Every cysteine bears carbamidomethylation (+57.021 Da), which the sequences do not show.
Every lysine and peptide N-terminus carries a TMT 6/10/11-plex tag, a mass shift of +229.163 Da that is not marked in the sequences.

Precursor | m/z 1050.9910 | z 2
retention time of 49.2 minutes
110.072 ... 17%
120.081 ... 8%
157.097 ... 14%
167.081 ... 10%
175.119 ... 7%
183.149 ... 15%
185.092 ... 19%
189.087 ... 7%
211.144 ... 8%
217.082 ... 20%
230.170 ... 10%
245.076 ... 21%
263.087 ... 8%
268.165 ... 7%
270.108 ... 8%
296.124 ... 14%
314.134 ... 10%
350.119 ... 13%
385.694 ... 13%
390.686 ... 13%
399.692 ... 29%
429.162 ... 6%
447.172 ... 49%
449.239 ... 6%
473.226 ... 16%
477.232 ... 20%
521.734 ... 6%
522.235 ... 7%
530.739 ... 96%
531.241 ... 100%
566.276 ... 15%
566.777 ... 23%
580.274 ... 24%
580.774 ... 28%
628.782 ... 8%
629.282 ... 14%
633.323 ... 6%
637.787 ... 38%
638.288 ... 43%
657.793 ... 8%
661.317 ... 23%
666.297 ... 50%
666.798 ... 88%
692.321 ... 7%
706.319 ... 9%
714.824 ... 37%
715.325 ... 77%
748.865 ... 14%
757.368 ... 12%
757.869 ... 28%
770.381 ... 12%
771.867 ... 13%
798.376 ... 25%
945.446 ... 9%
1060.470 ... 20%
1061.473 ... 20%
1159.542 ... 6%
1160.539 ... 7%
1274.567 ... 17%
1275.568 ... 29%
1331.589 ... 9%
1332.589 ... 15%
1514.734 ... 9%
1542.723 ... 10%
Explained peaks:
263.09  y2
350.12  y3
447.17  y4
477.23  b2
661.32  b4
798.38  b5
945.45  b6
1060.47  b7
1159.54  b8
580.27  b8++
1274.57  b9
637.79  b9++
1331.59  b10
666.30  b10++
714.82  b11++
245.08  y2-H2O
429.16  y4-H2O
628.78  b9-H2O++
449.24  a2
633.32  a4
770.38  a5
268.17  int GPL
270.11  int DGP
296.12  int PSE-H2O
314.13  int PSE
110.07  imm(H)
120.08  imm(F)
230.17  cleaved tag
580.77  b8++ iso1
638.29  b9++ iso1
1061.47  b7 iso1
1160.54  b8 iso1
1332.59  b10 iso1
Possible identities: {"SCPSHFDVDGPLIPSED": "99%"}
Modifications: only the fixed ones
Formula: C88[13C]4H138N21[15N]O32S
Error: +0.1 ppm
From protein: Signal transducer and activator of transcription (Stat2, Q5XI26)
Position in protein: 826-842
Species: Rattus norvegicus
Observed mass: 2099.967 Da
Order not fixed by the main ion series: S1-C2, P3-S4, E16-D17

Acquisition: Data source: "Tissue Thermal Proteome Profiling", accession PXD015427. The sample material stems from Rattus norvegicus. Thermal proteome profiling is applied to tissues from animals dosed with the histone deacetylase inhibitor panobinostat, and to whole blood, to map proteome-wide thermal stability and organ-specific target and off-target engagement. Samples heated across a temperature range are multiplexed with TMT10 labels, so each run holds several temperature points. Heated tissue or blood lysates processed with modified SP3, trypsin digestion, TMT10 labelling; shotgun LC-MS/MS on Q Exactive and Orbitrap Fusion Lumos. The peptides come from proteins digested with trypsin. Precursor fragmentation: HCD.